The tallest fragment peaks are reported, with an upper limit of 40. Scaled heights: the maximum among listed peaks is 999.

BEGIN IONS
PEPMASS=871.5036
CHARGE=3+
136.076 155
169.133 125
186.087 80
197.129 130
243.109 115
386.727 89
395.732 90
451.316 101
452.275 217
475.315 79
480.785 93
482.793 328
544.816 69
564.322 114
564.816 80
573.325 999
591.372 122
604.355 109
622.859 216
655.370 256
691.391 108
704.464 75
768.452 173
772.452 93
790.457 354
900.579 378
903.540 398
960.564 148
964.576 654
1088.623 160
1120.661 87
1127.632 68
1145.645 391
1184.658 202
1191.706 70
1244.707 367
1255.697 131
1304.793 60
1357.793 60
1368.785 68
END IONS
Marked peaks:
| m/z | ion |
|---|---|
| 136.076 | imm Y |
| 169.133 | PV-CO internal |
| 186.087 | GQ internal |
| 197.129 | PV internal |
| 243.109 | GQG internal |
| 451.316 | y1 |
| 475.315 | b2 |
| 482.793 | y6^2+ |
| 564.322 | y7^2+ |
| 591.372 | y3-CH4SO |
| 604.355 | b3 |
| 655.370 | y3 |
| 691.391 | b4 |
| 768.452 | y4 |
| 772.452 | b5-H2O |
| 790.457 | b5 |
| 900.579 | y6-CH4SO |
| 903.540 | b6 |
| 960.564 | b7 |
| 964.576 | y6 |
| 1088.623 | b8 |
| 1120.661 | y8-CH4SO |
| 1127.632 | y7 |
| 1145.645 | b9 |
| 1184.658 | y8 |
| 1244.707 | b10 |
| 1255.697 | y9 |
| 1357.793 | b11 |
| 1368.785 | y10 |
Candidate: [iTRAQ8plex]-GIESVLGQGVIAGYPVLGM[Oxidation]K[iTRAQ8plex]
Match probability: 99%
Mods: an iTRAQ 8-plex tag on the N-terminus, oxidation on M19 and an iTRAQ 8-plex tag on K20
Molecular formula: C104[13C]14H198N28[15N]2O33S
Share of listed intensity explained: 73%
Cleavages seen: 16 of 19
Protein: Elongation factor G, mitochondrial (PHATRDRAFT_11189, B7FVU7)
Location: 577-596
Protein's organism: Phaeodactylum tricornutum
Order not fixed by the main ion series: G1-I2, P15-V16, G18-M19

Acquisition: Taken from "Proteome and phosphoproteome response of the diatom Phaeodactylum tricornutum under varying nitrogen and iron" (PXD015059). The sample was taken from Phaeodactylum tricornutum. The sample: material: cells. The protease used was trypsin. Source instrument: LTQ Orbitrap Velos.